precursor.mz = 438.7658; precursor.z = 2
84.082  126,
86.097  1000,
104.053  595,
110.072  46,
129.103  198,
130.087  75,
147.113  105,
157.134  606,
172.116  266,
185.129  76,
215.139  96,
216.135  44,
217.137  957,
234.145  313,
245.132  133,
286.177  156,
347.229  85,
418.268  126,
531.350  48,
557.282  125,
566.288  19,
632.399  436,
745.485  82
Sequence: MLTIALSK, 99%
Formula: C39H73N9O11S
Error: +2.3 ppm
Backbone bonds with an ion: 7 of 7
Species: Pseudomonas putida
Observed mass: 875.517 Da
Identified fragments:
- 84.082: imm(K-NH3)
- 86.097: imm(L/I)
- 104.053: imm(M)
- 129.103: y1-H2O
- 130.087: y1-NH3
- 147.113: y1
- 157.134: internal IA-CO
- 185.129: internal IA
- 215.139: internal LT
- 216.135: y2-H2O
- 217.137: a2
- 234.145: y2
- 245.132: b2
- 286.177: internal TIA
- 347.229: y3
- 418.268: y4
- 531.350: y5
- 632.399: y6
- 745.485: y7

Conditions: Origin (species): Pseudomonas putida KT2440. Sample details: strain: PaW85 (KT2440 isogenic); material: whole cells; genotype: wild type; medium: M9 glucose + casamino acids; time: mid-log phase. The peptides come from proteins digested with trypsin. Source instrument: LTQ Orbitrap XL.